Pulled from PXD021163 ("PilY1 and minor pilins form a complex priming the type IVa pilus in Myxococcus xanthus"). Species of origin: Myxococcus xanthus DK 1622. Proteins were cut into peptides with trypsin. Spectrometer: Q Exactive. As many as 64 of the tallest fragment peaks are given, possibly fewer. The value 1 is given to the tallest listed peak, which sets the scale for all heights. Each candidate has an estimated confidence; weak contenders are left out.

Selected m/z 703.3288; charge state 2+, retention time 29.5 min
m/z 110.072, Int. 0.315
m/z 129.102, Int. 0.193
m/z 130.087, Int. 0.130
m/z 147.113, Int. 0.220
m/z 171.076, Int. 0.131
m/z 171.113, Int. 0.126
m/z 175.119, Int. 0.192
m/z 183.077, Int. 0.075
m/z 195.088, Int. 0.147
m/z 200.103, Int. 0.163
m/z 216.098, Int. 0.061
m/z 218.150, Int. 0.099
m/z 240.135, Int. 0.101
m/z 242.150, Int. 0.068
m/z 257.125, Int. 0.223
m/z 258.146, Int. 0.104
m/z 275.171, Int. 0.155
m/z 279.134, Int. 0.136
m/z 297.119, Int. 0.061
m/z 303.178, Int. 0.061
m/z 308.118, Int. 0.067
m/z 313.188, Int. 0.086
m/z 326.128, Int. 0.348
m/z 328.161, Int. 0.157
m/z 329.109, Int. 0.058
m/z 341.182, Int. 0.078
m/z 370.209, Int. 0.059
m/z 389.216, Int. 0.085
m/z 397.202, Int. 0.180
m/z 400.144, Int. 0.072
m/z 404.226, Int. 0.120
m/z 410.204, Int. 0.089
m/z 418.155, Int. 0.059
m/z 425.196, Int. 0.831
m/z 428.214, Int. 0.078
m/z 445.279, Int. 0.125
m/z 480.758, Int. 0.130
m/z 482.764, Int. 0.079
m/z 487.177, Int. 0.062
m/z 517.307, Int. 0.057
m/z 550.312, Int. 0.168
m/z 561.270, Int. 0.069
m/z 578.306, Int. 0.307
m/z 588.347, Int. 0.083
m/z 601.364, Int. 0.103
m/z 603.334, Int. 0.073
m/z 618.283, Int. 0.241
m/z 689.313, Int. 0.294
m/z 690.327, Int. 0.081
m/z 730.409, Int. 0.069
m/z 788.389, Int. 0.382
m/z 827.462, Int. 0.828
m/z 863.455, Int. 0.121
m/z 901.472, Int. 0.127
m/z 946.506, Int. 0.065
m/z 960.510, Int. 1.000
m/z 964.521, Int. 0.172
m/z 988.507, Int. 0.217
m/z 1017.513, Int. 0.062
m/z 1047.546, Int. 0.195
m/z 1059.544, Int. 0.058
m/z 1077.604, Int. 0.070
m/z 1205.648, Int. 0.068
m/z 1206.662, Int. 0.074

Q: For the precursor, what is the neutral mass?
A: Neutral mass = 2 × (m/z − 1.00728) = 1404.643 Da.

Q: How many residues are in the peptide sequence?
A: Number of residues: 15.

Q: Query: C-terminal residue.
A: R, that is, arginine.

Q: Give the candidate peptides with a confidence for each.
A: {"SDSGASIVAGGDVDR": "99%"}

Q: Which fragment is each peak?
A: 175.119 y1, 329.109 b4-H2O, 389.216 y3, 400.144 b5-H2O, 418.155 b5, 487.177 b6-H2O, 561.270 y5, 618.283 b7, 689.313 y7, 788.389 b9, 901.472 y9, 988.507 y10, 1059.544 y11
Probably mixed in: AQGALHPEGVGLGAK [z=2] - 147.113 y1, 200.103 b2, 218.150 y2, 257.125 b3, 275.171 y3, 328.161 b4, 445.279 y5, 578.306 b6, 601.364 y7, 730.409 y8, 827.462 y9, 964.521 y10, 1017.513 b11, 1077.604 y11